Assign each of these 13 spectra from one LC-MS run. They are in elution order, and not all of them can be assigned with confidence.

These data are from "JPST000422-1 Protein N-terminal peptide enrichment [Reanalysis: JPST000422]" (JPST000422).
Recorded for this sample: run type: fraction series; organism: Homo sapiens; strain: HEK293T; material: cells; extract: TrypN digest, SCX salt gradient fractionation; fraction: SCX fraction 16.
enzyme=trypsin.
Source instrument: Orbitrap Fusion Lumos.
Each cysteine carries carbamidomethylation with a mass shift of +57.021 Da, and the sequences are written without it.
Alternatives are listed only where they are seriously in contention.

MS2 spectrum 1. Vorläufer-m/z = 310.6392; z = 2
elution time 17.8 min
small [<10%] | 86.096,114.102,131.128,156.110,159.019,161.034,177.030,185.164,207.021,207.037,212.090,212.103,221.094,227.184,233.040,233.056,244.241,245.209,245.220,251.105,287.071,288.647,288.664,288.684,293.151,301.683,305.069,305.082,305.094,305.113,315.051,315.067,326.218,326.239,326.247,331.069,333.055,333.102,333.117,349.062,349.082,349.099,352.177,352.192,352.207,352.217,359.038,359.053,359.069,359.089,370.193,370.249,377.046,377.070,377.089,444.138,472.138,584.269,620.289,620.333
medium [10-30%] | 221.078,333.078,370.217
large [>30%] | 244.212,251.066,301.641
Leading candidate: not identified
Neutral mass: 619.264 Da

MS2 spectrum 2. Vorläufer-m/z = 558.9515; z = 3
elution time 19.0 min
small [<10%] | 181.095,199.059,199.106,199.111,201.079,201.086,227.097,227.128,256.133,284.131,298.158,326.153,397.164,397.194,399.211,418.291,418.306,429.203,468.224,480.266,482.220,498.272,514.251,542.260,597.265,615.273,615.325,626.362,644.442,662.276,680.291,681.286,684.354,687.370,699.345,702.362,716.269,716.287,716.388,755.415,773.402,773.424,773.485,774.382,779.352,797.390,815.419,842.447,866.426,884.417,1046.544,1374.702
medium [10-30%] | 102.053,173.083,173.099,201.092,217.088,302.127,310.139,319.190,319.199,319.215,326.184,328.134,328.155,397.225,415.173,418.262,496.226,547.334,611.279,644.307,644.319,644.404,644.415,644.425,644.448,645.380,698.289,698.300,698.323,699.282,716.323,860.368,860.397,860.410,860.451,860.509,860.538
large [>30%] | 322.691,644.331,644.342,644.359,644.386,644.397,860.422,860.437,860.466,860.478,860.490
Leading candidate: AETPTESVSEPEVATK
Match probability: 0.99
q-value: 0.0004
Neutral mass: 1673.833 Da
Order taken from the database: A1-E2, P4-E6, P11-E12, A14-K16
Peak assignments: 319.199 y3; 418.262 y4; 644.359 y6; 322.691 y6++; 773.402 y7; 860.437 y8; 480.266 y9++; 1046.544 y10; 687.370 y13++; 201.086 b2; 302.127 b3; 716.323 b7; 626.362 y6-H2O; 755.415 y7-H2O; 842.447 y8-H2O; 284.131 b3-H2O; 482.220 b5-H2O; 611.279 b6-H2O; 698.300 b7-H2O; 797.390 b8-H2O; 884.417 b9-H2O; 173.099 a2; 310.139 int(ETP-H2O); 328.155 int(ETP); 429.203 int(ETPT); 514.251 int(PTESV); 102.053 immonium E

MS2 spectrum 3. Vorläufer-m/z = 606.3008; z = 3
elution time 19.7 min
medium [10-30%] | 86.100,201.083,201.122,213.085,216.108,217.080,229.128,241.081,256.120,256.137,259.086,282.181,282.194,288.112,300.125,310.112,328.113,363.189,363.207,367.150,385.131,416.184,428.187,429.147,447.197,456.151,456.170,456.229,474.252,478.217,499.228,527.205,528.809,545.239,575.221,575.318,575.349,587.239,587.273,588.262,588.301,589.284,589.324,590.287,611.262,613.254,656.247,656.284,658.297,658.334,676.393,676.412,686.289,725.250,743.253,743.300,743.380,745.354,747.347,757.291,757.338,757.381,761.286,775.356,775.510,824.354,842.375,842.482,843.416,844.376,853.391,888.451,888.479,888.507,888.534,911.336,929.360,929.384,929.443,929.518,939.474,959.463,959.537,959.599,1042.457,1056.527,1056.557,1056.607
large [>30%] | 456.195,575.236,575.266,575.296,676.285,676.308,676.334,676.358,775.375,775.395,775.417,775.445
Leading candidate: EESGAAESPALVTPDSEK
Match probability: 0.99
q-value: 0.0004
Neutral mass: 1815.881 Da
Order taken from the database: S3-A6, E7-S8, S16-K18
Peak assignments: 363.189 y3; 478.217 y4; 575.266 y5; 676.308 y6; 775.375 y7; 888.479 y8; 959.537 y9; 1056.557 y10; 844.376 y17++; 259.086 b2; 545.239 b6; 761.286 b8; 929.384 b10; 1042.457 b11; 658.297 y6-H2O; 757.381 y7-H2O; 241.081 b2-H2O; 328.113 b3-H2O; 385.131 b4-H2O; 456.170 b5-H2O; 527.205 b6-H2O; 656.247 b7-H2O; 743.300 b8-H2O; 282.181 int(PAL)

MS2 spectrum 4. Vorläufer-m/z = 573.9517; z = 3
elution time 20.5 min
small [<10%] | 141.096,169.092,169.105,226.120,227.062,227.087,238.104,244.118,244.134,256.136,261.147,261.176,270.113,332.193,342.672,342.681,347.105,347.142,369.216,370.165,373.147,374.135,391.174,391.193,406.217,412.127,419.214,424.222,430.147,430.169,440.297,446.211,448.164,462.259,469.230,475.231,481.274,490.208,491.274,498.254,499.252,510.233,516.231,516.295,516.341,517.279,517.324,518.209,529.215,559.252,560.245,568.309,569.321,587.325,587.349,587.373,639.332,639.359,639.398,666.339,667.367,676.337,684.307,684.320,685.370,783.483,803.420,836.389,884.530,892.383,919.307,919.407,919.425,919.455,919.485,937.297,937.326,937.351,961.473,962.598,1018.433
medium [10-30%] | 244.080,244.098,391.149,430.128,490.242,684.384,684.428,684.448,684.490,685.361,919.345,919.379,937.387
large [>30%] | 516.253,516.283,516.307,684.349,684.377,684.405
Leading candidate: DQFVCGETVPAPSANK
Match probability: 0.99
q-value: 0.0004
Neutral mass: 1718.833 Da
Order taken from the database: D1-Q2, C5-T8, N15-K16
Peak assignments: 261.147 y2; 332.193 y3; 419.214 y4; 516.283 y5; 587.325 y6; 684.377 y7; 342.681 y7++; 244.098 b2; 391.149 b3; 490.242 b4; 937.387 b8; 244.134 y2-NH3; 498.254 y5-H2O; 499.252 y5-NH3; 569.321 y6-H2O; 666.339 y7-H2O; 667.367 y7-NH3; 227.062 b2-NH3; 373.147 b3-H2O; 374.135 b3-NH3; 919.345 b8-H2O; 1018.433 b9-H2O; 256.136 int(APS); 347.105 int(CGE); 369.216 int(TVPA); 424.222 int(PAPSA)

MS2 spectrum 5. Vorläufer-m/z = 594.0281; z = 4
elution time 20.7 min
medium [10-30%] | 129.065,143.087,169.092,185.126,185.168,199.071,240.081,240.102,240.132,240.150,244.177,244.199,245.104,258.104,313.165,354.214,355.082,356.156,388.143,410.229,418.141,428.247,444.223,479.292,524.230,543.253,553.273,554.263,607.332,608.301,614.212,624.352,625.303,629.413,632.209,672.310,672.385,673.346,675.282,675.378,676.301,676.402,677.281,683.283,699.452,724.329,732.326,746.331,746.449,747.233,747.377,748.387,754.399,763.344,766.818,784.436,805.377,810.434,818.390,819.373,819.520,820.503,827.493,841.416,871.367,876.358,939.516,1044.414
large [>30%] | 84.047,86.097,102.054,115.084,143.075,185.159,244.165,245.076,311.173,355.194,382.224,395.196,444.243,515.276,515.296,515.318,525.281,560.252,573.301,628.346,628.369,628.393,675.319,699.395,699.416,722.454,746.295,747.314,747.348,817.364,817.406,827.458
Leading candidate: AAAPAPEEEM(+15.99)DECEQALAAEPK
Match probability: 0.90
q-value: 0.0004
Neutral mass: 2372.083 Da
Order taken from the database: A1-P4, A5-E7, E8-E14, A19-E20, P21-K22
Peak assignments: 244.165 y2; 444.243 y4; 515.276 y5; 628.369 y6; 699.395 y7; 827.458 y8; 311.173 b4; 608.301 b7; 355.194 y3-H2O; 810.434 y8-NH3; 115.084 a2; 84.047 immonium E-H2O; 86.097 immonium L/I; 102.054 immonium E

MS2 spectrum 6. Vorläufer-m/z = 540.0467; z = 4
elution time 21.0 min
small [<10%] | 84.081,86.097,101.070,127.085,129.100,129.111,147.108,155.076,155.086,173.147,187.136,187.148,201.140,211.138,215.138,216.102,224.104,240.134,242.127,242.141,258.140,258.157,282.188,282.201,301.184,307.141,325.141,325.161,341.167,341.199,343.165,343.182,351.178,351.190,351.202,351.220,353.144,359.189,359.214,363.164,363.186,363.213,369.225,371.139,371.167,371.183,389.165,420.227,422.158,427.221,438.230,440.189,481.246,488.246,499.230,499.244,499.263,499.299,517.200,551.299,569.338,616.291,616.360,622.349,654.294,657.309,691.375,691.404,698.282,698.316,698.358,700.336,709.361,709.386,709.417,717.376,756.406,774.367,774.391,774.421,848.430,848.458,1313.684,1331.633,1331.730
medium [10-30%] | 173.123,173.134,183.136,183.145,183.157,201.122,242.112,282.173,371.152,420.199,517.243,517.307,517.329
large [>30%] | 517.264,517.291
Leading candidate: TVGTPIASVPGSTNTGTVPGSEK
Match probability: 0.99
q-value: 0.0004
Neutral mass: 2156.158 Da
Order taken from the database: T1-V2, P5-I6, A7-V9, P10-N14, T17-V18, S21-E22
Peak assignments: 147.108 y1; 363.186 y3; 420.199 y4; 517.264 y5; 717.376 y7; 774.391 y8; 438.230 y9++; 1331.633 y14; 201.122 b2; 258.140 b3; 359.189 b4; 569.338 b6; 129.100 y1-H2O; 499.244 y5-H2O; 700.336 y7-NH3; 756.406 y8-H2O; 1313.684 y14-H2O; 657.309 y14-H2O++; 240.134 b3-H2O; 341.167 b4-H2O; 551.299 b6-H2O; 622.349 b7-H2O; 709.386 b8-H2O; 173.134 a2; 224.104 int(PGS-H2O); 242.112 int(PGS); 371.152 int(PGSE); 84.081 immonium K-NH3; 86.097 immonium L/I

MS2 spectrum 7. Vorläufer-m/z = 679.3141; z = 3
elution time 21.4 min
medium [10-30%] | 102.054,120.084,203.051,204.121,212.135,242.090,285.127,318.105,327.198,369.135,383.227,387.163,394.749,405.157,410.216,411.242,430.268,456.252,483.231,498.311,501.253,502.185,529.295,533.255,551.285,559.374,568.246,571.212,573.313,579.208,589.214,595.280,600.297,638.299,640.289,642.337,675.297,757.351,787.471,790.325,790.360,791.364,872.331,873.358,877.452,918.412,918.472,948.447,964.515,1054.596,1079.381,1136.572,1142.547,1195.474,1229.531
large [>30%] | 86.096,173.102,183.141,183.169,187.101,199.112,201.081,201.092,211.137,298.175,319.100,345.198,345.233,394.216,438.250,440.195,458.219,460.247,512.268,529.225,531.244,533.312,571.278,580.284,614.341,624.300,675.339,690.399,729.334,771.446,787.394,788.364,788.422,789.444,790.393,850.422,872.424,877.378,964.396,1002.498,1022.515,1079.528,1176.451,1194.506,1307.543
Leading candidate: AEPLSCALDDSSDSQDPTK
Match probability: 0.90
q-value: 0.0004
Neutral mass: 2034.920 Da
Order taken from the database: A1-E2, P3-L4, S5-A7, S14-Q15, D16-K19
Peak assignments: 460.247 y4; 675.339 y6; 790.360 y7; 877.378 y8; 964.396 y9; 1194.506 y11; 1307.543 y12; 918.412 y17++; 201.092 b2; 411.242 b4; 729.334 b7; 327.198 y3-H2O; 571.278 y5-NH3; 387.163 y7-NH3++; 531.244 y10-H2O++; 1176.451 y11-H2O; 589.214 y11-NH3++; 640.289 b6-H2O; 383.227 a4; 86.096 immonium L/I; 102.054 immonium E

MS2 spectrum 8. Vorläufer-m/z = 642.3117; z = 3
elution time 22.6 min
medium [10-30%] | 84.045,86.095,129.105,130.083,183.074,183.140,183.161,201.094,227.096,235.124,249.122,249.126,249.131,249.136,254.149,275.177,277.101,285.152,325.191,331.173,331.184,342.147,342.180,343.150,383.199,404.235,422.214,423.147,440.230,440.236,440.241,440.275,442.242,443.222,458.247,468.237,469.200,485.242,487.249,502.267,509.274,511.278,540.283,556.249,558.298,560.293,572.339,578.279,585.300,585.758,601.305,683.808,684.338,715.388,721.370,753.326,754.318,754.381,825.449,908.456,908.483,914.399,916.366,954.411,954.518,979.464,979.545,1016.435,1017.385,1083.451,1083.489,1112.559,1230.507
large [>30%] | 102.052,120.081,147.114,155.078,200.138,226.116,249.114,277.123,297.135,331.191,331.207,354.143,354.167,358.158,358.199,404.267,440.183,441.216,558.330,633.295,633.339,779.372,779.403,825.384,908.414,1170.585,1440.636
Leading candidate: FEPQVDTEAEDM(+15.99)ISAVK
Match probability: 0.90
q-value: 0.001
Neutral mass: 1923.913 Da
Order taken from the database: F1-E2, P3-V5, D6-E8, D11-I13, S14-V16
Peak assignments: 147.114 y1; 404.235 y4; 779.403 y7; 908.456 y8; 979.464 y9; 277.123 b2; 601.305 b5; 129.105 y1-H2O; 130.083 y1-NH3; 249.122 a2; 84.045 immonium E-H2O; 86.095 immonium L/I; 120.081 immonium F

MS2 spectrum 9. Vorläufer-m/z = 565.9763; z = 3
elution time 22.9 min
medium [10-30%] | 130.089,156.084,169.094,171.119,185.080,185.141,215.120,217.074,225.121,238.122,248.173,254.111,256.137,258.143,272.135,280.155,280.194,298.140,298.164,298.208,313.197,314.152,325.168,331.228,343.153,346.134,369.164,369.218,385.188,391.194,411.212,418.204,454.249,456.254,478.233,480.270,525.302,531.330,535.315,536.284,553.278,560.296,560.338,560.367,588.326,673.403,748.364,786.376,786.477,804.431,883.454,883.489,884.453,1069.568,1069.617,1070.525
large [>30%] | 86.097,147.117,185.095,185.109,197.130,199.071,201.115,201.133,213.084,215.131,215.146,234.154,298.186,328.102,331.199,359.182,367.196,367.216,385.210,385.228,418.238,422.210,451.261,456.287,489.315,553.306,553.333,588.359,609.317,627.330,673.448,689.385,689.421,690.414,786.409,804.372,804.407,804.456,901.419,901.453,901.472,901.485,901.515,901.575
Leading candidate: ELPSLSPAPDTGLSPSK
Match probability: 0.99
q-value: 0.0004
Neutral mass: 1694.907 Da
Order taken from the database: E1-S6, P7-A8
Peak assignments: 147.117 y1; 234.154 y2; 331.199 y3; 418.238 y4; 531.330 y5; 588.326 y6; 689.385 y7; 804.407 y8; 901.472 y9; 1069.568 y11; 627.330 b6; 130.089 y1-NH3; 313.197 y3-H2O; 201.115 y4-NH3++; 786.409 y8-H2O; 883.454 y9-H2O; 884.453 y9-NH3; 478.233 y10-NH3++; 225.121 b2-H2O; 609.317 b6-H2O; 215.146 a2; 560.296 p-NH3+++; 238.122 int(SPA-H2O); 256.137 int(SPA); 258.143 int(GLS); 369.218 int(LSPA); 385.210 int(PSLS); 553.306 int(PSLSPA); 86.097 immonium L/I

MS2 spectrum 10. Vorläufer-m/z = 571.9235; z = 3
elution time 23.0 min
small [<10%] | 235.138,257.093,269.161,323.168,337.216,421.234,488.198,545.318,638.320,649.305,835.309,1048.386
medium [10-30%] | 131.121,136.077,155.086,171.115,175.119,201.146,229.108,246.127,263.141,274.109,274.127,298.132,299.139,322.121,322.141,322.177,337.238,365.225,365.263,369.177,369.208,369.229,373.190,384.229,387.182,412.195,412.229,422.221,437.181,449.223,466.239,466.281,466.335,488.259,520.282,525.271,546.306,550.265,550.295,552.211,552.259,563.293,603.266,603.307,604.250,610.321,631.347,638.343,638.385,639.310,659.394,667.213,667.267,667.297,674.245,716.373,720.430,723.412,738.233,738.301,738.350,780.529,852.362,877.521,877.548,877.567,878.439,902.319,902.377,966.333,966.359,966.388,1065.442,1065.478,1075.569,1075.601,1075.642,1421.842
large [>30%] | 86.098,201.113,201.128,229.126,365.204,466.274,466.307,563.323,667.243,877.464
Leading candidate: DLSAYVVNNADDM(+15.99)DR
Match probability: 0.99
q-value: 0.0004
Neutral mass: 1712.749 Da
Order taken from the database: D1-L2, S3-A4, M13-D14
Peak assignments: 175.119 y1; 437.181 y3; 552.211 y4; 667.243 y5; 738.301 y6; 966.359 y8; 1065.442 y9; 229.126 b2; 387.182 b4; 550.265 b5; 649.305 b6; 373.190 y3-CH4SO; 835.309 y7-NH3; 1048.386 y9-NH3; 298.132 b3-H2O; 369.177 b4-H2O; 201.128 a2; 322.141 int(SAY); 86.098 immonium L/I; 136.077 immonium Y

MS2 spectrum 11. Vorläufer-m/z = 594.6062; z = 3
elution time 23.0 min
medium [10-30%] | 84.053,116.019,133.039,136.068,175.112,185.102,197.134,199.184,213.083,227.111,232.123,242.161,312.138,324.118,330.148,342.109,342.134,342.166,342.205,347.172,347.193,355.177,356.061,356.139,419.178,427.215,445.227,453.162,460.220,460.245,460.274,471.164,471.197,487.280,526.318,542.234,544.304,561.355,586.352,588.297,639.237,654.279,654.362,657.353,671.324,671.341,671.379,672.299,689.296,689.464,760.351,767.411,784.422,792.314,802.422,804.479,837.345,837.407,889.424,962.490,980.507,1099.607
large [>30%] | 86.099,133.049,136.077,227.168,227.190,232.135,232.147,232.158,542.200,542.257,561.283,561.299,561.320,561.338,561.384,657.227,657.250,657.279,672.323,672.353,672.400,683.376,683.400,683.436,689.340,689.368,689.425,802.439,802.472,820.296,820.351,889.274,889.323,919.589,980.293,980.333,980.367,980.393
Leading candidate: DPEEADYCIQTLDGR
Match probability: 0.99
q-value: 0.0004
Neutral mass: 1780.797 Da
Order taken from the database: D1-P2, G14-R15
Peak assignments: 232.135 y2; 347.172 y3; 460.245 y4; 561.299 y5; 689.368 y6; 802.439 y7; 962.490 y8; 213.083 b2; 342.134 b3; 471.164 b4; 542.200 b5; 657.227 b6; 820.296 b7; 980.333 b8; 330.148 y3-NH3; 671.341 y6-H2O; 672.323 y6-NH3; 784.422 y7-H2O; 324.118 b3-H2O; 453.162 b4-H2O; 639.237 b6-H2O; 356.139 int(PEE); 86.099 immonium L/I; 136.077 immonium Y

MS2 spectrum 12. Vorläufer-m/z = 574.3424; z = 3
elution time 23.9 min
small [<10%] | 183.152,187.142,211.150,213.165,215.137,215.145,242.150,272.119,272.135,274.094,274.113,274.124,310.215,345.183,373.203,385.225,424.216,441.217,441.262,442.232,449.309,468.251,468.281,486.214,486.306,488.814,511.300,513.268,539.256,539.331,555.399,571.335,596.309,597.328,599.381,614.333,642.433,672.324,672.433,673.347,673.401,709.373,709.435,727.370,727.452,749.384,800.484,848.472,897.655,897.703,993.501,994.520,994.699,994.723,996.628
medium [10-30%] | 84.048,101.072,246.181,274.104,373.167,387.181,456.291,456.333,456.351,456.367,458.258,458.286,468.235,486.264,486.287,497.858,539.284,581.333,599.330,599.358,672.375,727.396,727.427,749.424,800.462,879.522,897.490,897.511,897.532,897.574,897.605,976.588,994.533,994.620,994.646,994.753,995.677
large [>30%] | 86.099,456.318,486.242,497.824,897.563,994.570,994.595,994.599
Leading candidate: LTGDVLQPPGTSVPIVK
Match probability: 0.99
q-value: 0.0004
Neutral mass: 1720.005 Da
Order taken from the database: L1-T2, G3-D4, G10-T11, P14-I15, V16-K17
Peak assignments: 246.181 y2; 456.318 y4; 555.399 y5; 642.433 y6; 800.484 y8; 897.532 y9; 994.595 y10; 215.137 b2; 387.181 b4; 486.264 b5; 599.330 b6; 727.396 b7; 879.522 y9-H2O; 976.588 y10-H2O; 488.814 y10-H2O++; 468.251 b5-H2O; 581.333 b6-H2O; 709.373 b7-H2O; 187.142 a2; 458.258 a5; 272.119 int(GDV); 274.104 int(TGD); 310.215 int(VPI); 373.167 int(TGDV); 442.232 int(PGTSV); 539.284 int(PPGTSV); 86.099 immonium L/I; 101.072 immonium Q

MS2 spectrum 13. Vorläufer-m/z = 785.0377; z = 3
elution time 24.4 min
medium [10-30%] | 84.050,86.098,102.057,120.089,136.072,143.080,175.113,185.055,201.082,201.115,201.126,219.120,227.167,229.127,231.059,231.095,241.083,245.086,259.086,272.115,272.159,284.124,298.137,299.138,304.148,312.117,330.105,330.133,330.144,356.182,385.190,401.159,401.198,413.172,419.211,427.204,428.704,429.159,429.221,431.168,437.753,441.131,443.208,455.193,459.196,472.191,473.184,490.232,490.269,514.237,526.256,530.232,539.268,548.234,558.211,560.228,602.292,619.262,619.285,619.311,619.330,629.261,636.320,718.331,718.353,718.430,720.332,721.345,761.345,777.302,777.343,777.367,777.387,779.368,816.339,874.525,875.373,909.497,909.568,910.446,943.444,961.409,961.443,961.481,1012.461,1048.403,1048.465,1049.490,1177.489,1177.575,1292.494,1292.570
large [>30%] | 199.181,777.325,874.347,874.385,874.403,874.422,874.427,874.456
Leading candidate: unidentified
Neutral mass: 2352.091 Da